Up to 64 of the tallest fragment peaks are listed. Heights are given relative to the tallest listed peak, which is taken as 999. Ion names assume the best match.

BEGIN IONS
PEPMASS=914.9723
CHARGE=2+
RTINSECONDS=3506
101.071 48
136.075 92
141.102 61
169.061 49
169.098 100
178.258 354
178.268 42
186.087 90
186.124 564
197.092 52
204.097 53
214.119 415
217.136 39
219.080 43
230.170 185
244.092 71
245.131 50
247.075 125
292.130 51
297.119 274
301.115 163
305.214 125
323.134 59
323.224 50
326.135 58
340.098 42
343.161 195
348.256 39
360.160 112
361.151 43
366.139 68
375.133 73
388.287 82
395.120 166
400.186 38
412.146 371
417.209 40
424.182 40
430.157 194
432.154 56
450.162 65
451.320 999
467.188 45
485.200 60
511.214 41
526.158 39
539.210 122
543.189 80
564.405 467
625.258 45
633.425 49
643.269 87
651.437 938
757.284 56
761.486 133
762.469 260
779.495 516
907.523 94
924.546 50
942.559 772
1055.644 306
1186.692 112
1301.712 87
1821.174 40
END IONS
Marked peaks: 451.320 y1, 564.405 y2, 651.437 y3, 779.495 y4, 942.559 y5, 1055.644 y6, 1186.692 y7, 1301.712 y8, 214.119 b2, 343.161 b3, 400.186 b4, 643.269 b6, 633.425 y3-H2O, 761.486 y4-H2O, 762.469 y4-NH3, 924.546 y5-H2O, 197.092 b2-NH3, 326.135 b3-NH3, 511.214 b5-NH3, 625.258 b6-H2O, 757.284 b7-NH3, 186.124 a2, 186.087 internal-GQ, 217.136 internal-ML-CO, 219.080 internal-DM-CO, 244.092 internal-QD, 245.131 internal-ML, 247.075 internal-DM, 292.130 internal-YQ, 301.115 internal-GQD, 360.160 internal-DML, 375.133 internal-QDM, 430.157 internal-EGQD, 432.154 internal-GQDM, 101.071 Q immonium, 136.075 Y immonium, 305.214 tag ion
Proposed peptides: {"NVEGQDMLYQSLK[TMTpro]": "99%"}
Elemental formula: C73[13C]7H130N18[15N]2O26S
Explained intensity: 74%
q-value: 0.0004

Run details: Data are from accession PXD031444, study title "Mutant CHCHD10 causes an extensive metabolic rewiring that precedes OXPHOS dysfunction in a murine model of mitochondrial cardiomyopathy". The sample was prepared from Mus musculus. The digest was prepared with trypsin. Fragmentation by HCD; spectra measured on Orbitrap Fusion Lumos.